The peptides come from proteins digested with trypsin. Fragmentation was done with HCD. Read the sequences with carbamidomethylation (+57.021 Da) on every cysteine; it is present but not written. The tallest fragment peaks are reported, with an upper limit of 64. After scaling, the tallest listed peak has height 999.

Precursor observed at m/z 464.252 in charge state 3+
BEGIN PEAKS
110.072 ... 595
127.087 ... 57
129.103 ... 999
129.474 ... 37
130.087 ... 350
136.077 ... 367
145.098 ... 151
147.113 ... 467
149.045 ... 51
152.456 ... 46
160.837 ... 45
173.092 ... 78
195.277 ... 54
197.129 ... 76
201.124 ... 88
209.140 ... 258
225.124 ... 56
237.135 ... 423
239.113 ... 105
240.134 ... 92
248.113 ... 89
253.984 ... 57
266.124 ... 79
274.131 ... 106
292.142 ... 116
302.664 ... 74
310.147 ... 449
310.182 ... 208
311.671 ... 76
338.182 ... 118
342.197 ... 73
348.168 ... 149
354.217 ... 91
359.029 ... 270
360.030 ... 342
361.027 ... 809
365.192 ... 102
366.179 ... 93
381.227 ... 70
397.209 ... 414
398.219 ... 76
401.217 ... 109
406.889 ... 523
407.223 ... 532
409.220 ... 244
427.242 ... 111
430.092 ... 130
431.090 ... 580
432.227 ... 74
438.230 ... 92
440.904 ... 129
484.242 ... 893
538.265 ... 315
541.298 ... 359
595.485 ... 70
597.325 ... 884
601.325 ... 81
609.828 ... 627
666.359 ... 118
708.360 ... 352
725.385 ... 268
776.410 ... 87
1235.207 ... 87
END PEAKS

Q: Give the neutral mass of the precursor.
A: 1389.734 Da, calculated as (m/z − 1.00728) × 3.

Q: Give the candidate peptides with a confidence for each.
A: ATHVEKQLSSYK (almost certain, 99%)

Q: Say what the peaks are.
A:
110.07	imm. H
129.10	y_1-H2O
130.09	y_1-NH3
136.08	imm. Y
145.10	a_2
147.11	y_1
173.09	b_2
201.12	int LS
209.14	int HV-CO
237.14	int HV
239.11	int TH
292.14	b_3-H2O
338.18	int THV
348.17	int HVE-H2O
366.18	int HVE
381.23	a_4
397.21	y_3
406.89	y_10^3
407.22	y_10^3 13C
409.22	b_4
427.24	y_7^2
484.24	y_4
538.27	b_5
541.30	y_9^2
597.33	y_5
609.83	y_10^2
666.36	b_6
708.36	y_6-NH3
725.39	y_6
776.41	b_7-H2O